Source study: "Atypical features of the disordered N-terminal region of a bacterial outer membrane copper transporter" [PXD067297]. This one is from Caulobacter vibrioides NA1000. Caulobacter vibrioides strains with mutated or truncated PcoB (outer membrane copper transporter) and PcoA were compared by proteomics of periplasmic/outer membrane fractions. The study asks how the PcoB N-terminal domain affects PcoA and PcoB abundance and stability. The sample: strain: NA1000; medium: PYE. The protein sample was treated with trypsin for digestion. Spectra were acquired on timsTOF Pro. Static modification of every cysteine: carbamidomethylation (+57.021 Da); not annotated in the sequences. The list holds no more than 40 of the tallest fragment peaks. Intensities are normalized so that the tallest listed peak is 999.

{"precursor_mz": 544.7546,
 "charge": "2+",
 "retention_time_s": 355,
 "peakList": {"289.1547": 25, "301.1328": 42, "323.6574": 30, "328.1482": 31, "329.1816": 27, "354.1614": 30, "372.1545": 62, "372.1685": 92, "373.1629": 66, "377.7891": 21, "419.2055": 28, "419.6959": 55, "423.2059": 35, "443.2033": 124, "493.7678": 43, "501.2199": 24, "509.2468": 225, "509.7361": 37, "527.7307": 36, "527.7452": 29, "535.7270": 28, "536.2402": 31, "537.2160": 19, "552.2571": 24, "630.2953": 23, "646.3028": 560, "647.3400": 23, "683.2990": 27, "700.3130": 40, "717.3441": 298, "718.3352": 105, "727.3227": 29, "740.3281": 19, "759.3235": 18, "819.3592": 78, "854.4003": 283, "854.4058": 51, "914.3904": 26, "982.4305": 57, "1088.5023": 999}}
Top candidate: AYHAHGYNR
Certainty: secure
Modified residues: none
Explained intensity: 72%
Cleavages seen: 5 of 8
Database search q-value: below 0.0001
Organism: Caulobacter vibrioides
Fragment ions:
y5^2: 323.6574
b3-H2O: 354.1614
b3: 372.1685
b4: 443.2033
y4: 509.2468
prec-NH3^2: 536.2402
y5: 646.3028
y6-NH3: 700.3130
y6: 717.3441
y7: 854.4003
b8: 914.3904
prec: 1088.5023